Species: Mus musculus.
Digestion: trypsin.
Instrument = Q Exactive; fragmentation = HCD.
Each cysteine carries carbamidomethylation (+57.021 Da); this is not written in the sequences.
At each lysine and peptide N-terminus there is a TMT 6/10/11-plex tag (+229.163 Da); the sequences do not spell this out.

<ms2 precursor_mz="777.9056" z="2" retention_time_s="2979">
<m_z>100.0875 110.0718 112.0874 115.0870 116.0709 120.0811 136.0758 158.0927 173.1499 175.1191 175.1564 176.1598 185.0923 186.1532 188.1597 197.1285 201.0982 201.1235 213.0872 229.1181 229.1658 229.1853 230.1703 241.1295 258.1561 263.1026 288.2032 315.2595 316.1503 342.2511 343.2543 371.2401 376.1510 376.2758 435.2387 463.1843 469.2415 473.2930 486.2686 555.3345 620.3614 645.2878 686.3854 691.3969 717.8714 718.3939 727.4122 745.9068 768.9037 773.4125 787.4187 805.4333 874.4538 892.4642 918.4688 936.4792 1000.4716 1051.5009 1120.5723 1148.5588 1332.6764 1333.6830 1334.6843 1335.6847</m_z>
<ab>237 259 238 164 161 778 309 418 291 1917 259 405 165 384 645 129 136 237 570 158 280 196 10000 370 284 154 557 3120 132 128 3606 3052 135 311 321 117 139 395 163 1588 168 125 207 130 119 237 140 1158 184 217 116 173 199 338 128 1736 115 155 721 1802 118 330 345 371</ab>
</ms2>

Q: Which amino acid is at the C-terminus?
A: R (arginine).

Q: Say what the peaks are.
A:
mz,ion
175.1191,y1
435.2387,y3
1000.4716,y8
343.2543,b1
555.3345,b3
718.3939,b4
805.4333,b5
892.4642,b6
1120.5723,b8
158.0927,y1-NH3
258.1561,y2-CH4SO
371.2401,y3-CH4SO
486.2686,y4-CH4SO
686.3854,y6-CH4SO
773.4125,y7-CH4SO
936.4792,y8-CH4SO
1051.5009,y9-CH4SO
1148.5588,y10-CH4SO
787.4187,b5-H2O
874.4538,b6-H2O
315.2595,a1
745.9068,parent-CH4SO²⁺
768.9037,parent-H2O²⁺
316.1503,internal-SID
376.1510,internal-PDY
463.1843,internal-PDYS
112.0874,immonium R-NH3
136.0758,immonium Y
230.1703,cleaved tag

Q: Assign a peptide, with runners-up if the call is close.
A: LPDYSSIDIM[Oxidation]R
Conf.: high, 98%